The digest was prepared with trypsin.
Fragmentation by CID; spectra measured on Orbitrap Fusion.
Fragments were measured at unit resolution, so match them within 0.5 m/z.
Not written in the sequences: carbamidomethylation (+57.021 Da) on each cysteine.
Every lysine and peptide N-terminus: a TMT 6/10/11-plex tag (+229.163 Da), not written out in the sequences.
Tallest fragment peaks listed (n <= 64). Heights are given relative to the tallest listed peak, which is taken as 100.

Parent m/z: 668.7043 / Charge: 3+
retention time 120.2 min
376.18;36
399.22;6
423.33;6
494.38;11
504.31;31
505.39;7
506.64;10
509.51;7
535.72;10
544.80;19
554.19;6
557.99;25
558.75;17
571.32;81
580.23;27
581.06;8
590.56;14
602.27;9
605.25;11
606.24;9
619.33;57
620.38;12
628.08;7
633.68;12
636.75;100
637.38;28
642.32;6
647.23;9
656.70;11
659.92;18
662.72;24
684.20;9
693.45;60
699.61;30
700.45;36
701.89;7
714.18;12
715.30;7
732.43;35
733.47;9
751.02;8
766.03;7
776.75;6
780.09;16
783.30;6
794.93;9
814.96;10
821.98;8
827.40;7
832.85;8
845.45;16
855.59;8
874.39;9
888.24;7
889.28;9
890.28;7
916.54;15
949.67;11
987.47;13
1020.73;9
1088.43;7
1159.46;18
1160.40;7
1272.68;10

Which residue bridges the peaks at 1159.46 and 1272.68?
Observed 113.22, residue mass 113.08, matched to leucine or isoleucine (L/I).

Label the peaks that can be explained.
376.18 (y1+ +K), 504.31 (y2+ +Q), 619.33 (y3+ +D), 732.43 (y4+ +L), 845.45 (y5+ +I), 423.33 (y5++), 916.54 (y6+ +A), 509.51 (y7++ +T), 874.39 (b7+), 987.47 (b8+ +I), 494.38 (b8++), 1088.43 (b9+ +T), 544.80 (b9++), 1159.46 (b10+ +A), 580.23 (b10++), 1272.68 (b11+ +I), 636.75 (b11++), 693.45 (b12++ +L), 751.02 (b13++ +D), 814.96 (b14++ +Q), 602.27 (y3-NH3+), 827.40 (y5-H2O+), 535.72 (b9-H2O++), 571.32 (b10-H2O++), 662.72 (prec-H2O+++), 505.39 (y2+ M+1), 620.38 (y3+ M+1), 733.47 (y4+ M+1), 1160.40 (b10+ M+1)

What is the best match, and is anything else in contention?
GTEGDGQITAILDQK, almost certain, 99%

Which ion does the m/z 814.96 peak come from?
At m/z 814.96: b14++, corresponding to the first 14 residues (GTEGDGQITAILDQ), charge 2+.

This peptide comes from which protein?
Protein RUFY3 (RUFY3, Q7L099), residues 250 to 264.

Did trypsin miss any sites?
Zero missed sites.

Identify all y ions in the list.
y1, y2, y3, y4, y5, y6 and y7.